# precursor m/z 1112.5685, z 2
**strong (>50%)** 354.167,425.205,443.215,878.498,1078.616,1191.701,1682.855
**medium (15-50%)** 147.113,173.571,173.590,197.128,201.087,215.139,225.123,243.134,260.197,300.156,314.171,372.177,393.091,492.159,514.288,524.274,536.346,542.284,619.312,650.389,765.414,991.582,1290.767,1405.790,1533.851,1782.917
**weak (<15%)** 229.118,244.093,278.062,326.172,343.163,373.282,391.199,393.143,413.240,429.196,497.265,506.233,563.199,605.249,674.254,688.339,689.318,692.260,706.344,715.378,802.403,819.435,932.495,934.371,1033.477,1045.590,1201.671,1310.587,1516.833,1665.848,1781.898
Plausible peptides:
#1 ELEAVC[Methylthio]QDVLSLLDNYLIK (high)
Elemental formula: C98H162N22O32S2 | Precursor error: +2.6 ppm | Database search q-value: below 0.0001 | Taxon: Mus musculus | Measured neutral mass: 2223.122 Da | Order not shown by the fragments: E1-L2
Assignments: 1078.616 is y(9) | 1682.855 is y(14) | 1191.701 is y(10) | 443.215 is b(4) | 425.205 is b(4)-H2O | 354.167 is b(3)-H2O | 878.498 is y(7) | 372.177 is b(3) | 1405.790 is y(12) | 650.389 is y(5) | 201.087 is int EA | 765.414 is y(6) | 225.123 is b(2)-H2O | 243.134 is b(2) | 215.139 is a(2) | 991.582 is y(8) | 1290.767 is y(11) | 542.284 is b(5) | 524.274 is b(5)-H2O | 1533.851 is y(13) | 492.159 is int VC[Methylthio]QD | 393.091 is int C[Methylthio]QD | 514.288 is a(5) | 314.171 is int LEA | 260.197 is y(2) | 147.113 is y(1) | 536.346 is y(4) | 300.156 is int EAV | 934.371 is b(8) | 343.163 is int QDV | 373.282 is y(3) | 413.240 is int LEAV | 393.143 is int DNY | 1516.833 is y(13)-NH3 | 391.199 is int NYL | 229.118 is int LD | 244.093 is int QD | 278.062 is int C[Methylthio]Q

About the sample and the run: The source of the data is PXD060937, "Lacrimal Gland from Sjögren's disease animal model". This sample is of Mus musculus origin. Recorded for this sample: material: lacrimal gland; strain: NOR/LtJ (NOD-derived); health: Sjögren's disease model (dry eye); time: 38 weeks of age; extract: urea lysate, S-Trap tryptic digest. Proteins were digested with trypsin. Instrument and fragmentation method: Orbitrap Fusion ETD, HCD.